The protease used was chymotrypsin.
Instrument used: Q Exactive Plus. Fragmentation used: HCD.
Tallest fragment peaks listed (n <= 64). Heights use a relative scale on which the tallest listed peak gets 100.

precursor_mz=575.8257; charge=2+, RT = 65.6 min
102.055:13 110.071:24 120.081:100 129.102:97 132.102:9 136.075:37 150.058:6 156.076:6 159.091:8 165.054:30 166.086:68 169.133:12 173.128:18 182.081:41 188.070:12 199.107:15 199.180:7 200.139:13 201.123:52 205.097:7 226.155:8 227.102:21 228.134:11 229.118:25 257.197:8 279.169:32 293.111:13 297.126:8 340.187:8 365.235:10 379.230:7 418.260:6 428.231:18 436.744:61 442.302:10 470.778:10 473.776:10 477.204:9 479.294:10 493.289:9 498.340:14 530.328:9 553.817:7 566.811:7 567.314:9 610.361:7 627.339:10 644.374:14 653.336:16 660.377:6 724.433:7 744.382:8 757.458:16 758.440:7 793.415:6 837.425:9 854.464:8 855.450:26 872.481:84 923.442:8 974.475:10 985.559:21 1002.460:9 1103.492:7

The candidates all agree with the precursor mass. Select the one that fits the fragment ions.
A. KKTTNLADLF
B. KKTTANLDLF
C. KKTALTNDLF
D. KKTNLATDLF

B, KKTTANLDLF. Looking at matched b and y ions, we get 10 for A, 12 for B, 10 for C and 10 for D.

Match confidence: 0.99
Matched peaks:
| m/z | ion |
|---|---|
| 120.081 | immonium F |
| 872.481 | b8 |
| 166.086 | y1 |
| 436.744 | b8^2 |
| 201.123 | internal LD-CO |
| 279.169 | y2 |
| 855.450 | b8-NH3 |
| 229.118 | internal LD |
| 985.559 | b9 |
| 428.231 | b8-NH3^2 |
| 757.458 | b7 |
| 644.374 | b6 |
| 200.139 | internal NL-CO |
| 228.134 | internal NL |
| 627.339 | b6-NH3 |
| 530.328 | b5 |
| 493.289 | b9^2 |
| 567.314 | prec-NH3^2 |
| 854.464 | b8-H2O |
| 257.197 | b2 |
| 379.230 | b7^2 |
| 793.415 | y7 |